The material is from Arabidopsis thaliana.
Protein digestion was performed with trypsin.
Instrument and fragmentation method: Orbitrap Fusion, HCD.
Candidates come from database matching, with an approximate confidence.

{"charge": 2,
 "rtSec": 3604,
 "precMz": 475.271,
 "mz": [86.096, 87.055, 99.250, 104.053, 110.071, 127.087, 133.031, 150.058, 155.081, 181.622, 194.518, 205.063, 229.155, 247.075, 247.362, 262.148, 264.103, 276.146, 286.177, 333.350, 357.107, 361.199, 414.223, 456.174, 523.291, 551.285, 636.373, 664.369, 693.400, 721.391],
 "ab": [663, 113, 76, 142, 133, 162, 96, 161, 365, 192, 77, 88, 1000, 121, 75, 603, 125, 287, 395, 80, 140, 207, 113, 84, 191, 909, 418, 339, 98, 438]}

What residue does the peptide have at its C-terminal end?
It is leucine or isoleucine (L/I).

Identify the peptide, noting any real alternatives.
RAWHIGPL
Confidence: 90%

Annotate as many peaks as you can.
229.16 is y2; 551.29 is b4; 86.10 is Imm-L/I; 721.39 is b6; 636.37 is a5; 286.18 is y3; 155.08 is GP internal; 664.37 is b5; 276.15 is b4++; 361.20 is b6++; 523.29 is a4; 127.09 is GP-CO internal; 110.07 is Imm-H; 414.22 is b3; 693.40 is a6

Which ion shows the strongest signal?
The peak at m/z 229.155 is assigned to y2, which represents the last 2 residues (PL), charge 1+.

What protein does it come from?
UDP-glycosyltransferase 73B1 (UGT73B1, Q8VZE9), residues 247 to 254; the same sequence is also encoded elsewhere (other genes: 16).